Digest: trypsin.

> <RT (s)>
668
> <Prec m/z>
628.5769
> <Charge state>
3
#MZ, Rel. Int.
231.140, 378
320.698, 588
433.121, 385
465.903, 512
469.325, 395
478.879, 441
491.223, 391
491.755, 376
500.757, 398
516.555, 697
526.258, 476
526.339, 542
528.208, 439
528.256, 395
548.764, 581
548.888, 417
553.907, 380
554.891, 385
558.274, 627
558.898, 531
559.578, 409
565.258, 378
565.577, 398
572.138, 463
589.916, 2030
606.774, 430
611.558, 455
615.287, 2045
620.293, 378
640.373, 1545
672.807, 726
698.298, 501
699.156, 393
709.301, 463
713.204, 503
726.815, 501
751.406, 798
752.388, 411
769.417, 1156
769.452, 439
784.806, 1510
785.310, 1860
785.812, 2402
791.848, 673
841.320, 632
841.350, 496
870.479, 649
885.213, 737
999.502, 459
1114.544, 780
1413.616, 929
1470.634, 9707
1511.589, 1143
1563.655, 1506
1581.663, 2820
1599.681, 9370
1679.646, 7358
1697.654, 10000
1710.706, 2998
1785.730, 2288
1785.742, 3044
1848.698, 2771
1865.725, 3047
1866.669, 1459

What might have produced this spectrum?
GEEGS[Phospho]DDDETENGPKPK (99%)

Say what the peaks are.
526.339: y5+ | 640.373: y6+ | 320.698: y6++ | 769.417: y7+ | 870.479: y8+ | 999.502: y9+ | 1114.544: y10+ | 615.287: y11++ | 672.807: y12++ | 1511.589: y13+ | 784.806: y14++ | 1697.654: y15+ | 885.213: b8+ | 751.406: y7-H2O+ | 752.388: y7-NH3+ | 491.755: y9-NH3++ | 548.764: y10-H2O++ | 606.774: y11-NH3++ | 1413.616: y13-H3PO4+ | 1470.634: y14-H3PO4+ | 1599.681: y15-H3PO4+ | 1679.646: y15-H2O+ | 785.310: y14++ M+1 | 785.812: y14++ M+2

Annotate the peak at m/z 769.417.
m/z 769.417 is labelled y7+, which refers to the last 7 residues (ENGPKPK), charge 1+.

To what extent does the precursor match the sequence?
We calculate m/z 628.5775, so the error is -0.9 ppm.